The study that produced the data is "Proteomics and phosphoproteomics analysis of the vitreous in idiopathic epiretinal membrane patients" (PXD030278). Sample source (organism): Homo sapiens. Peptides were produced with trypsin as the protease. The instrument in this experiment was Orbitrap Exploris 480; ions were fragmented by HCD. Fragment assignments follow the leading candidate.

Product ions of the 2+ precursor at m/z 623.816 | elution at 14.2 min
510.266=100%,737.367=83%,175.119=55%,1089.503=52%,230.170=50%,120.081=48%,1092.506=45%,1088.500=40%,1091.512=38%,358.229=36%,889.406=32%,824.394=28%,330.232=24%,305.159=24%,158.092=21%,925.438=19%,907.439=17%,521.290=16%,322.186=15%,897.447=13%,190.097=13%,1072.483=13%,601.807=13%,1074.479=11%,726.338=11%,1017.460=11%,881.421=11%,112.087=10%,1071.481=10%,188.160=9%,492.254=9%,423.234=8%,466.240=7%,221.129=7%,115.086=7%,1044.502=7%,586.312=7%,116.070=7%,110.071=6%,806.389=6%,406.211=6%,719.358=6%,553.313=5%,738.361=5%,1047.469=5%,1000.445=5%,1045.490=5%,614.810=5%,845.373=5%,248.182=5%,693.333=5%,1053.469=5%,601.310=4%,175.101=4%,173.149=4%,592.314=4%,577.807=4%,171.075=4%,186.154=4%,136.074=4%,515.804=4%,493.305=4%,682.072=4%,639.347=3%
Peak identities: 175.119: y1 +R | 322.186: y2 +F | 423.234: y3 +T | 510.266: y4 +S | 726.338: y6 +TD | 889.406: y7 +Y | 358.229: b1 +[TMT6plex]-Q | 521.290: b2 +Y | 737.367: b4 +TD | 824.394: b5 +S | 925.438: b6 +T | 158.092: y1-NH3 | 305.159: y2-NH3 | 406.211: y3-NH3 | 492.254: y4-H2O | 719.358: b4-H2O | 806.389: b5-H2O | 907.439: b6-H2O | 330.232: a1 | 493.305: a2 | 897.447: a6 | 614.810: precursor-H2O++ | 112.087: R-NH3 immonium | 120.081: F immonium | 136.074: Y immonium | 230.170: whole tag
Best hit: [TMT6plex]-QYTDSTFR [confident, 99%]
Molecular formula: C52[13C]4H84N13[15N]O18; Explained intensity: 62%; Cleavages seen: 6 of 7; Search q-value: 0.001; Protein match: Ceruloplasmin (CP, P00450); Species: Homo sapiens; Precursor neutral mass: 1245.617 Da; Residues whose order the peaks leave open: T3-D4